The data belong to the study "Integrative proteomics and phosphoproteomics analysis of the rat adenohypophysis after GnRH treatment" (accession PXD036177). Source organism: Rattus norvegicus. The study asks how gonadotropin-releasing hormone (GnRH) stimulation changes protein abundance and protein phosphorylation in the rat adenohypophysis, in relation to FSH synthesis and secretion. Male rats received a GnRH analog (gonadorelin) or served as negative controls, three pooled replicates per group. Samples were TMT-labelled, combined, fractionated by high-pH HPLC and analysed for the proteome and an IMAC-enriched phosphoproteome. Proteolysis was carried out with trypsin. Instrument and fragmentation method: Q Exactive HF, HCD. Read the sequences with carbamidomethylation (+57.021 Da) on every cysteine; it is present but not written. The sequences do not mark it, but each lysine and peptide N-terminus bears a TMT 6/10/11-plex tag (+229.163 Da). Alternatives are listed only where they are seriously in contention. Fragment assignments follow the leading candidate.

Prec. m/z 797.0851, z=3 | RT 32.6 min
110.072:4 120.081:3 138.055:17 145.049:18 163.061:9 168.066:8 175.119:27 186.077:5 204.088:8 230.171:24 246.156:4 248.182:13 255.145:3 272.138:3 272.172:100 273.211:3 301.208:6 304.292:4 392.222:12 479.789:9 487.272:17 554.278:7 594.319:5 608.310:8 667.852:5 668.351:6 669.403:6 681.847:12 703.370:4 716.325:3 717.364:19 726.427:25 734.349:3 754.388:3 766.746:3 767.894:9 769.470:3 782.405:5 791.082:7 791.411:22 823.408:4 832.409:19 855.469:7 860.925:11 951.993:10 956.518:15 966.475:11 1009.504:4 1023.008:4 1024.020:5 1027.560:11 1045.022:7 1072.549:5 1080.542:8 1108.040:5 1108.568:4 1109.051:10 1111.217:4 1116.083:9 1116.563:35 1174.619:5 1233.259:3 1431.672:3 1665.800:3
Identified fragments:
- y1+, 175.119
- y2+, 246.156
- y6+, 669.403
- y7+, 726.427
- y8+, 855.469
- y9+, 956.518
- y10+, 1027.560
- y11+, 1174.619
- y15++, 951.993
- y16++, 1009.504
- y17++, 1045.022
- b1+, 301.208
- b3+, 487.272
- b7++, 608.310
- b8++, 681.847
- b9++, 717.364
- b10++, 767.894
- b11++, 832.409
- b12++, 860.925
- b14++, 966.475
- b15++, 1023.008
- b16++, 1072.549
- y13-NH3+, 1431.672
- b11-H2O++, 823.408
- a1+, 273.211
- p-H2O+++, 791.082
- p-NH3+++, 791.411
- imm. F, 120.081
- whole tag, 230.171
Top hit: AADKD(-h2o)NCFATEGPNLVAR (0.90)
Error: +3.1 ppm
Explained intensity: 47%
Backbone bonds with an ion: 13 of 17
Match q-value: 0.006
Precursor neutral mass: 2388.233 Da
Order not fixed by the main ion series: K4-C7, P13-N14